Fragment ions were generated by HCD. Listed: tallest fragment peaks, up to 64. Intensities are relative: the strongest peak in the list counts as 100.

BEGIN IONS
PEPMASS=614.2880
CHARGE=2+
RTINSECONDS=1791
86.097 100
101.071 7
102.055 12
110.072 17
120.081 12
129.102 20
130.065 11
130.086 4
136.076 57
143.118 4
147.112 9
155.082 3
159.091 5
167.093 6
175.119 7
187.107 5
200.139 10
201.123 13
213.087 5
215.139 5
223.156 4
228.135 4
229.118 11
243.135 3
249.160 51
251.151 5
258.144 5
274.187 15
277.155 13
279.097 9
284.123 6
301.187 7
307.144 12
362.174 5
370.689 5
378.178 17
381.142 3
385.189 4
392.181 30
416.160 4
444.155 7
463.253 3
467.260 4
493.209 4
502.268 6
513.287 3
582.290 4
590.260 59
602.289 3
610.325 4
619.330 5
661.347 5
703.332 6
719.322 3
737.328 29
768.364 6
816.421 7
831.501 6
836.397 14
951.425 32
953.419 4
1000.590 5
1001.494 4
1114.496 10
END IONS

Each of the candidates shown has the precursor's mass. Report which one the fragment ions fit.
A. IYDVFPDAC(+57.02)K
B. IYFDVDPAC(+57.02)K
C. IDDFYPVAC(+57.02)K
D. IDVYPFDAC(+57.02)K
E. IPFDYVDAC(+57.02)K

Best fit: A

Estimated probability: 0.99
Peaks accounted for:
86.10,imm. L/I
120.08,imm. F
129.10,y1-H2O
130.09,y1-NH3
136.08,imm. Y
147.11,y1
213.09,internal-PD
249.16,a2
277.16,b2
279.10,internal-YD
284.12,internal-PDA
307.14,y2
378.18,y3
392.18,b3
444.16,internal-PDAC(+57.02)
493.21,y4
590.26,y5
719.32,y6-H2O
737.33,y6
836.40,y7
951.43,y8
1114.50,y9